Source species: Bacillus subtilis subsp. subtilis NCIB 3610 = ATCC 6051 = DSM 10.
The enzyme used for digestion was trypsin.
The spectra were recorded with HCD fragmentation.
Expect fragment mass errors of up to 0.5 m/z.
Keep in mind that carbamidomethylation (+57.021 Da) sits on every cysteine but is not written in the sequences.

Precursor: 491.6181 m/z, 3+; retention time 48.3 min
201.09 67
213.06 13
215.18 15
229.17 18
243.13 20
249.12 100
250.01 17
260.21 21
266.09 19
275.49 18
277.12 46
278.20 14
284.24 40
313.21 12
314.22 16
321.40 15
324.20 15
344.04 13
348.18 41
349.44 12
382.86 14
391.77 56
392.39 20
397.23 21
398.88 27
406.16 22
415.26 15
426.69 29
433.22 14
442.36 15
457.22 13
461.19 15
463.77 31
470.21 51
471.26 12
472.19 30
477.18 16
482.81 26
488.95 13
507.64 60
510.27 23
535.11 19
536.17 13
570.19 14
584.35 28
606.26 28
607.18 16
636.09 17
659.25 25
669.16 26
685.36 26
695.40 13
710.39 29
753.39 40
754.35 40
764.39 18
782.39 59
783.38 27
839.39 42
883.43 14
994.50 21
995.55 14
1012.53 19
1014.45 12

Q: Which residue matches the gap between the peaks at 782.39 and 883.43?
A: Observed 101.04, residue mass 101.05, matched to threonine (T).

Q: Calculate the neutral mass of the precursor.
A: 1471.832 Da. Working: subtract the proton mass 1.00728 from the m/z, then multiply by 3.

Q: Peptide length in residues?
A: Residue count: 13.

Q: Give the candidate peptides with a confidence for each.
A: AIYIETPTNPLLK, probability 0.99

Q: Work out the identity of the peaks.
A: 243.13: y2-NH3 | 260.21: y2 | 348.18: b3 | 391.77: y7++ | 433.22: a4 or y8-H2O++ | 442.36: y8++ | 461.19: b4 | 470.21: y4 | 471.26: y4 M+1 | 584.35: y5 | 685.36: y6 | 782.39: y7 | 783.38: y7 M+1 | 883.43: y8 | 1012.53: y9

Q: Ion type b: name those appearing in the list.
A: b3 and b4.